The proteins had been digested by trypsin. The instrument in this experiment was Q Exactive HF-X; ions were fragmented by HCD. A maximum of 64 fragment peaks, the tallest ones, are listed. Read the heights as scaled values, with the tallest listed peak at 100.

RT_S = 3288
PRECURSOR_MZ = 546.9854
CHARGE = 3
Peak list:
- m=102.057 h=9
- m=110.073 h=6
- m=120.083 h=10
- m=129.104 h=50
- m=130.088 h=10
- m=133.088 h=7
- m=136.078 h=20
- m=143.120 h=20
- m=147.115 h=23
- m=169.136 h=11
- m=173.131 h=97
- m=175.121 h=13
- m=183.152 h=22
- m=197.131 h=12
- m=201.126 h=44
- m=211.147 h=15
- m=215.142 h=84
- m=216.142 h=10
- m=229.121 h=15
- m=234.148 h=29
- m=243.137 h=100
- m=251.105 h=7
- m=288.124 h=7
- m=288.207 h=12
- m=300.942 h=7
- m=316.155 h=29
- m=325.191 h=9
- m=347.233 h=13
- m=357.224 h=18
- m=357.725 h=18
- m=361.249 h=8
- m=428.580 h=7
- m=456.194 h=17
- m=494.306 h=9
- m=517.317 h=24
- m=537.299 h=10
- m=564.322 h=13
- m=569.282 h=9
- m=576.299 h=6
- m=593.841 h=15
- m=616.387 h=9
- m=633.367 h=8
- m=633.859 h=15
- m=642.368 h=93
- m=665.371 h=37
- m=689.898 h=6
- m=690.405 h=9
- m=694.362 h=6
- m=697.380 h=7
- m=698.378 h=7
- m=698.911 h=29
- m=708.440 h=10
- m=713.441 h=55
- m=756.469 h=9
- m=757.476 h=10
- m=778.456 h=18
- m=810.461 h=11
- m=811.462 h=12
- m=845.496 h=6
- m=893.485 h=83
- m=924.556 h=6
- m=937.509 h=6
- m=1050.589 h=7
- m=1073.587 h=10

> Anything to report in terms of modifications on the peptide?
No, nothing to report.

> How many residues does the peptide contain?
The peptide is 14 residues long.

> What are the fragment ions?
y1 at 147.12, y2 at 234.15, y3 at 347.23, y4 at 494.31, y6 at 708.44, y7 at 845.50, y9 at 1073.59, y9^2 at 537.30, y10^2 at 593.84, y11^2 at 642.37, y11^3 at 428.58, y12^2 at 698.91, b2 at 243.14, y1-18 at 129.10, y1-17 at 130.09, y11-18^2 at 633.37, y11-17^2 at 633.86, b10-18^2 at 564.32, a2 at 215.14, PLN internal at 325.19, PLNNH internal at 576.30, Imm-E at 102.06, Imm-H at 110.07, Imm-F at 120.08

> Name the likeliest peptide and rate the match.
LELPLNNHTLFLSK
Confidence: 0.99
Also possible: n/a
Another precursor seems to contribute: IKPGWDILPVQTIR, 3+, precursor 546.00. Ions: y1 at 175.12, y2 at 288.21, y4 at 517.32, y5 at 616.39, b6 at 697.38, y6 at 713.44, b7 at 810.46